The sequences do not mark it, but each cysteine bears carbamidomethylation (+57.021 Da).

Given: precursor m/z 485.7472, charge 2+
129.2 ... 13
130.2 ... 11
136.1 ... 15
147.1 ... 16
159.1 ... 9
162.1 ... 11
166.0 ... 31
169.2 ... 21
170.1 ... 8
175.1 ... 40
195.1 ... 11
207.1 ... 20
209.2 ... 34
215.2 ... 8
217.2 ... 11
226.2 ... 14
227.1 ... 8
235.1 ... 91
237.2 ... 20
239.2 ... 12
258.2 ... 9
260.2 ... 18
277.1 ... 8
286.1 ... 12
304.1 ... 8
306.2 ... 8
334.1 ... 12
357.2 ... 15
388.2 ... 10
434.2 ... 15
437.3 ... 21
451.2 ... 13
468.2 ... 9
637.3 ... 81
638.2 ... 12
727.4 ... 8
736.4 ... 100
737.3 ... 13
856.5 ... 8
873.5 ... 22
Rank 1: PHVWFER
Est. probability: 99%
Modifications: none | Explained intensity: 60% | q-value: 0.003 | Neutral mass: 969.480 Da | Stretches of unproven order: none
Fragment assignments:
129.2 ... 13 unassigned
130.2 ... 11 unassigned
136.1 ... 15 unassigned
147.1 ... 16 unassigned
159.1 ... 9 W immonium
162.1 ... 11 unassigned
166.0 ... 31 unassigned
169.2 ... 21 unassigned
170.1 ... 8 unassigned
175.1 ... 40 y1
195.1 ... 11 unassigned
207.1 ... 20 a2
209.2 ... 34 unassigned
215.2 ... 8 unassigned
217.2 ... 11 unassigned
226.2 ... 14 unassigned
227.1 ... 8 unassigned
235.1 ... 91 b2
237.2 ... 20 unassigned
239.2 ... 12 unassigned
258.2 ... 9 unassigned
260.2 ... 18 unassigned
277.1 ... 8 unassigned
286.1 ... 12 y2-H2O
304.1 ... 8 y2
306.2 ... 8 a3
334.1 ... 12 b3
357.2 ... 15 unassigned
388.2 ... 10 unassigned
434.2 ... 15 y3-NH3
437.3 ... 21 y6++
451.2 ... 13 y3
468.2 ... 9 unassigned
637.3 ... 81 y4
638.2 ... 12 y4 iso1
727.4 ... 8 unassigned
736.4 ... 100 y5
737.3 ... 13 y5 iso1
856.5 ... 8 y6-NH3
873.5 ... 22 y6

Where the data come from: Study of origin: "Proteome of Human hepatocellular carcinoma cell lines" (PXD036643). Source species: Homo sapiens. Sample conditions: run type: fraction series; strain: HCCLM3; material: cultured cells; health: hepatocellular carcinoma; medium: DMEM with 10% fetal bovine serum; extract: whole-cell lysate tryptic peptides, high-pH reversed-phase fractionated; fraction: 4. Peptides were produced with trypsin as the protease. Recorded with HCD fragmentation (instrument: Q Exactive HF). The fragment scans are low resolution (about ±0.5 m/z).